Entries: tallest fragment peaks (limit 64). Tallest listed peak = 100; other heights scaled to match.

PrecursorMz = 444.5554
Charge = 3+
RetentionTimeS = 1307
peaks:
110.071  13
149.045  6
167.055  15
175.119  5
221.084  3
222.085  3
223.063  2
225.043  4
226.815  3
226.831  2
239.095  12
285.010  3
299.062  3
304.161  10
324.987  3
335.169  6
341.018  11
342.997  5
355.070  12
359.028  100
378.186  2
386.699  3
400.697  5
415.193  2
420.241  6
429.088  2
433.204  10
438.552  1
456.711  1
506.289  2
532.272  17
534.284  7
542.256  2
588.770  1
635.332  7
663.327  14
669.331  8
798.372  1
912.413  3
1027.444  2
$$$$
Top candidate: (+304.21)-DNEHVEER (0.99)
Modified residues: a TMTpro tag on the N-terminus; Calculated monoisotopic mass: 1330.6438 Da; Precursor error: +0.4 ppm; Matched intensity: 37%; Bond coverage: 7 of 7; Organism: Bdellovibrio bacteriovorus
Peak identities: y4 at 532.272, b3 at 663.327, immonium H at 110.071, y3 at 433.204, y2 at 304.161, y5 at 669.331, b2 at 534.284, a3 at 635.332, y5 2+ at 335.169, b1 at 420.241, y1 at 175.119, b4 2+ at 400.697, y7 at 912.413, a2 at 506.289, y3-H2O at 415.193, y6 at 798.372, y7 2+ at 456.711, precursor-H2O 3+ at 438.552

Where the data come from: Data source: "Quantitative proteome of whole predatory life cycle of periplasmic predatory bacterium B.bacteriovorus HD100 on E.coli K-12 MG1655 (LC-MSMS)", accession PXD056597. Biological source: Bdellovibrio bacteriovorus HD100. Digestion enzyme: trypsin. MS instrument: Orbitrap Fusion Lumos.